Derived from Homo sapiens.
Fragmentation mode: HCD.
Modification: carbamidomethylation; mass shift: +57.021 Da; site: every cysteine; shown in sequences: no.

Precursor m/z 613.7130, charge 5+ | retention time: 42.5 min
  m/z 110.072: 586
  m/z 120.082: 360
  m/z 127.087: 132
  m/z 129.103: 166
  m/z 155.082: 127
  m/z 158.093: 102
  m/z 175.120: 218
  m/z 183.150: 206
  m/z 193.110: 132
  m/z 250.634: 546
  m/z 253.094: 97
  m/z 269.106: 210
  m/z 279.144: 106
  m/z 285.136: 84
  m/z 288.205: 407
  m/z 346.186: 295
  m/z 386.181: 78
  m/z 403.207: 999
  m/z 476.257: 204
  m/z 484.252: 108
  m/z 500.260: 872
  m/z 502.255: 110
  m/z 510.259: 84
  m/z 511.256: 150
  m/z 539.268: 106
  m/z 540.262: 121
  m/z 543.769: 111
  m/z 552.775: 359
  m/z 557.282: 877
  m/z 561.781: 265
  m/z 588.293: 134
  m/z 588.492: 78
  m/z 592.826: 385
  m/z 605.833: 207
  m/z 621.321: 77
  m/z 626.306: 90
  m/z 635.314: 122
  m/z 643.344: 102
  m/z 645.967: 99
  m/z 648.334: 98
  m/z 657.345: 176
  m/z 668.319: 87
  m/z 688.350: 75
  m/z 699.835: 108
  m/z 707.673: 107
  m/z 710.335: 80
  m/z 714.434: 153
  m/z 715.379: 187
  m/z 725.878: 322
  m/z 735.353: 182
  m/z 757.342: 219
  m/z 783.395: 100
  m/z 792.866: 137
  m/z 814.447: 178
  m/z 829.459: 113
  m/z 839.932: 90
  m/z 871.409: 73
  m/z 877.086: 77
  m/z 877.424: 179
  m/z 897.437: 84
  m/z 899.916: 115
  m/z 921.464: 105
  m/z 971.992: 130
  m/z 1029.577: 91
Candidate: KPPLSDAEFHTYLN(+0.98)HEGQLSRPEELR
Reliability: good, 90%
Modifications: deamidation on N14
Chemical formula: C135H206N38O44
Calculated monoisotopic mass: 3063.5050 Da
Precursor error: +7.7 ppm
Explained intensity: 34%
Backbone bonds with an ion: 11 of 25
Source protein: TBC1 domain family member 25 (TBC1D25, Q3MII6)
Identified fragments: 110.07 immonium H, 120.08 immonium F, 158.09 y1-NH3, 175.12 y1, 288.21 y2, 484.25 y12+++, 510.26 int(PPLSD), 552.78 b10-H2O++, 561.78 b10++, 592.83 y10++, 621.32 b6-NH3, 643.34 y5, 648.33 y16+++, 657.35 y11++, 725.88 y12++, 783.40 y13++, 839.93 y14++, 877.09 y22+++, 877.42 y22+++ M+1, 921.46 y15++, 971.99 y16++